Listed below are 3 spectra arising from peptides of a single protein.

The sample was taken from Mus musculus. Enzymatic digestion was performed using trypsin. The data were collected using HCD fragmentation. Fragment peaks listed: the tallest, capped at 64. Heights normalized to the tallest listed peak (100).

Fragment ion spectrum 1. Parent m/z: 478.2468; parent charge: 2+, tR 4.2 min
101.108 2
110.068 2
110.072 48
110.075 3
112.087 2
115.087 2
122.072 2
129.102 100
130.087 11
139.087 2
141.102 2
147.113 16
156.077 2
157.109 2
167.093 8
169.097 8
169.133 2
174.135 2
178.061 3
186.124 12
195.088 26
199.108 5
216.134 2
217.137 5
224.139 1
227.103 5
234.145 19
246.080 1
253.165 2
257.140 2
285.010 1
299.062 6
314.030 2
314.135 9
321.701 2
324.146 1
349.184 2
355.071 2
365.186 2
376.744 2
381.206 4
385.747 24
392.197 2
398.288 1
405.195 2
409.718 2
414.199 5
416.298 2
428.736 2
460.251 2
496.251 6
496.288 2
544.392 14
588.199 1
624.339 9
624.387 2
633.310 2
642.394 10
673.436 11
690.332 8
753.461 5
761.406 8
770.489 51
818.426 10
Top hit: HGHFSSRK
Certainty: highly likely
Peak labels:
147.113: y1
761.406: y6
381.206: y6++
818.426: y7
409.718: y7++
195.088: b2
405.195: b7++
129.102: y1-H2O
130.087: y1-NH3
460.251: y4-NH3
314.135: b3-H2O
167.093: a2
101.108: imm K
110.072: imm H
112.087: imm R-NH3

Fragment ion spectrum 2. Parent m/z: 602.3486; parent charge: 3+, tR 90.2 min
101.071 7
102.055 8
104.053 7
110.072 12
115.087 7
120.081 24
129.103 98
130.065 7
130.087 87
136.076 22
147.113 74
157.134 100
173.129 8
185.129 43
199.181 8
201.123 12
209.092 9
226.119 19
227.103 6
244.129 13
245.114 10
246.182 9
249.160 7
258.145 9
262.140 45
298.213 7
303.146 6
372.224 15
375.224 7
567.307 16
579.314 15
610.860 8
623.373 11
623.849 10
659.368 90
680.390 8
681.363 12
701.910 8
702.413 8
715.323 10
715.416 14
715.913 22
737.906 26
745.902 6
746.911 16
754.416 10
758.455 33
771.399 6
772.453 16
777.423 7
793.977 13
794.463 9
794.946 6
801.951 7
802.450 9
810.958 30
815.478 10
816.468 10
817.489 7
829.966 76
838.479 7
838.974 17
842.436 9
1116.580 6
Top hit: ALLYRTVATGRDIIDK
Certainty: almost certain
Peak labels:
147.113: y1
262.140: y2
375.224: y3
754.416: y13++
810.958: y14++
185.129: b2
298.213: b3
817.489: b7
659.368: b12++
715.913: b13++
772.453: b14++
829.966: b15++
129.103: y1-H2O
130.087: y1-NH3
244.129: y2-H2O
245.114: y2-NH3
745.902: y13-NH3++
801.951: y14-H2O++
802.450: y14-NH3++
157.134: a2
173.129: int(TV-CO)
201.123: int(TV)
136.076: imm Y

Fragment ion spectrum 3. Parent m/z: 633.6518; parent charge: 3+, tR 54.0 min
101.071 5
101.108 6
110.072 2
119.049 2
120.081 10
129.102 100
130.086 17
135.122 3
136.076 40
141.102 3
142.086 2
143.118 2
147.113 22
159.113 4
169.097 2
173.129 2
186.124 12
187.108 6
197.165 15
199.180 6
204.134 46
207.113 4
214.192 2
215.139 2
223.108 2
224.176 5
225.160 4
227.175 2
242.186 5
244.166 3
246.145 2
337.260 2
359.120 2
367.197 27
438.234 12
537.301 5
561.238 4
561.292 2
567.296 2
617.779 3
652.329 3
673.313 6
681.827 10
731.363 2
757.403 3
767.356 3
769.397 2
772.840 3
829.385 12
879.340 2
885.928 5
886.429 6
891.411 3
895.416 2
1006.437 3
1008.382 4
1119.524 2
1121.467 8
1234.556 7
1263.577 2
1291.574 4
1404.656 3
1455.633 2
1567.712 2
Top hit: KLIERC[+57.0215]GFQDDVAYGK
Certainty: almost certain
Peak labels:
147.113: y1
204.134: y2
367.197: y3
438.234: y4
537.301: y5
652.329: y6
767.356: y7
895.416: y8
772.840: y13++
829.385: y14++
885.928: y15++
242.186: b2
681.827: b11++
731.363: b12++
129.102: y1-H2O
130.086: y1-NH3
186.124: y2-H2O
187.108: y2-NH3
224.176: b2-H2O
225.160: b2-NH3
337.260: b3-H2O
673.313: b11-NH3++
101.108: a1
214.192: a2
199.180: int(LI-CO)
227.175: int(LI)
359.120: int(QDD)
101.071: imm Q
120.081: imm F
136.076: imm Y
886.429: y15++ isotope

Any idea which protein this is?
Unconventional myosin-Id (Myo1d, Q5SYD0).

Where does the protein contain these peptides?
ALLYRTVATGRDIIDK (314-329), HGHFSSRK (482-489), KLIERCGFQDDVAYGK (661-676).

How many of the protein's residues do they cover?
Of the 1006 residues in the protein, the peptides cover 40, or 4%.